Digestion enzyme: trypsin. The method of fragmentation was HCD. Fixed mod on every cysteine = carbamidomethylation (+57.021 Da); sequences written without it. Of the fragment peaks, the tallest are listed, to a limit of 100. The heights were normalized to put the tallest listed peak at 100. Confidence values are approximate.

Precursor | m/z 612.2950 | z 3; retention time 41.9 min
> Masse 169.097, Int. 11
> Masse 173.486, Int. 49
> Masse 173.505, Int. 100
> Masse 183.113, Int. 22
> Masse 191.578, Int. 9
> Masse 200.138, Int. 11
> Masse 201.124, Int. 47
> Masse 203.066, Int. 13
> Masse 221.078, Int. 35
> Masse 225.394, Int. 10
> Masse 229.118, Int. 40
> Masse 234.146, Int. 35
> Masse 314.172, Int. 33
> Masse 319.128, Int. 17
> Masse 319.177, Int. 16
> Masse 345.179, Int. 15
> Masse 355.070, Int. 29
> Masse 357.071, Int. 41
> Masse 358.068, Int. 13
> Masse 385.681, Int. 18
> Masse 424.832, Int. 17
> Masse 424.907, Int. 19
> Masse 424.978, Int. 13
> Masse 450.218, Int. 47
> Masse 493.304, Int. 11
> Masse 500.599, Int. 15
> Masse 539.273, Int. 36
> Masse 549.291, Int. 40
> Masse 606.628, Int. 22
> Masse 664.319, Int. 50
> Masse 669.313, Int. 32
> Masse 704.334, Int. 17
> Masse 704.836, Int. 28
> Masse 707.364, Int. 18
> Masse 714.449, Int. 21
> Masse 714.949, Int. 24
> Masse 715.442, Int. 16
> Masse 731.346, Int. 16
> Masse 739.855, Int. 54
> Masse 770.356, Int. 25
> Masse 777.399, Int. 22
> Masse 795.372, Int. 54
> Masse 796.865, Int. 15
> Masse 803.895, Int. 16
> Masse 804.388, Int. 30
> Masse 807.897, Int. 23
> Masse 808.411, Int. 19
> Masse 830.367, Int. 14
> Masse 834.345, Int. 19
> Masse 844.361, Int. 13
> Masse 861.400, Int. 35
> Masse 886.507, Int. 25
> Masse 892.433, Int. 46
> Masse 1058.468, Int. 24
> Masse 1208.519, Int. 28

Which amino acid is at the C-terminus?
K = lysine.

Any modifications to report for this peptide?
No.

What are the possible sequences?
LDQAAKSNDDLDVSESK - 99%

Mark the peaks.
int. AK 200.14; a2+ 201.12; b2+ 229.12; y2+ 234.15; b6++ 314.17; y3-H2O+ 345.18; y4+ 450.22; y5+ 549.29; parent-NH3+++ 606.63; y6+ 664.32; y13++ 704.33; y13++ 13C 704.84; y14-NH3++ 731.35; y14++ 739.86; y7+ 777.40; y15-NH3++ 795.37; y15++ 803.90; y16++ 861.40; y8+ 892.43; b10+ 1058.47; y11+ 1208.52

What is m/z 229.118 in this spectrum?
Ion: b2+. m/z: 229.118. Corresponds to the first 2 residues (LD), charge 1+.

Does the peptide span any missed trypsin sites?
Yes; the enzyme missed 1, after K6.